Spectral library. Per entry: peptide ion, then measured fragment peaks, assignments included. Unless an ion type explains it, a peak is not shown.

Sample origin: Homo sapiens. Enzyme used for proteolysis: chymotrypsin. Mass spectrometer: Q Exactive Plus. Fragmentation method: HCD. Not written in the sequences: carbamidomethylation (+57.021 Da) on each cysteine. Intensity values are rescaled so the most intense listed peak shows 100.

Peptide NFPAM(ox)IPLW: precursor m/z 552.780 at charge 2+
120.0808 39 imm F
159.0914 32 imm W
205.0968 78 y1
234.1232 64 a2
262.1180 14 b2
316.1319 100 PAM(ox) internal
318.1807 21 y2
359.1714 6 b3
413.1795 7 b4-NH3
415.2328 33 y3
429.2155 63 PAM(ox)I internal
526.2681 19 PAM(ox)IP internal
560.2148 12 b5-NH3
577.2413 18 b5
611.3561 9 y5-CH4SO
626.3257 10 b6-CH4SO
639.3524 17 PAM(ox)IPL internal
673.2975 10 b6-NH3
690.3260 27 b6
787.3849 7 b7
Confidence: 99%

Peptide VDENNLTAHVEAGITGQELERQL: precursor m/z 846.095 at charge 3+
110.0699 12 imm H
187.1078 25 a2
215.1028 47 b2
242.1501 11 y2-H2O
245.0767 11 DE internal
287.1350 11 TGQ internal
344.1454 10 b3
416.2622 36 y3
538.2631 10 b10-H2O^2+
545.3047 39 y4
658.3911 50 y5
667.3104 12 b6-H2O
675.8179 14 b13^2+
787.4316 50 y6
840.4406 10 y15^2+
915.4894 25 y7
926.4801 11 y17^2+
955.4859 13 y8-NH3
972.5116 87 y8
994.4570 13 b9
1056.5356 12 y9-NH3
1073.5593 100 y9
1093.5287 10 b10
1097.0648 13 y20^2+
1161.5928 14 y21^2+
1219.1067 17 y22^2+
1222.5717 13 b11
1243.6678 21 y11
1314.7028 15 y12
1333.6083 10 b13-NH3
1350.6312 31 b13
1443.7467 16 y13
1463.7111 17 b14
Confidence: 99%

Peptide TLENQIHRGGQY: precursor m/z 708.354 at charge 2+
101.0712 12 imm Q
136.0754 7 imm Y
187.1440 100 a2
215.1388 48 b2
226.0819 6 EN-H2O internal
243.1093 17 NQ internal
244.0923 6 EN internal
344.1826 13 b3
372.1519 7 ENQ internal
458.2231 8 b4
536.7673 21 y9^2+
553.7884 8 b10^2+
569.2556 7 b5-NH3
580.2836 41 y5
586.2825 13 b5
592.2841 16 y10-H2O^2+
592.7797 18 y10-NH3^2+
601.2895 31 y10^2+
617.8182 29 b11^2+
657.8304 13 y11^2+
699.3528 17 precursor-H2O^2+
699.8439 34 precursor-NH3^2+
717.3419 85 y6
830.4256 47 y7
836.4270 7 b7
941.4568 6 y8-NH3
958.4841 18 y8
992.5247 11 b8
1072.5276 32 y9
1106.5659 6 b10
1184.5447 10 y10-NH3
1201.5718 36 y10
Confidence: 99%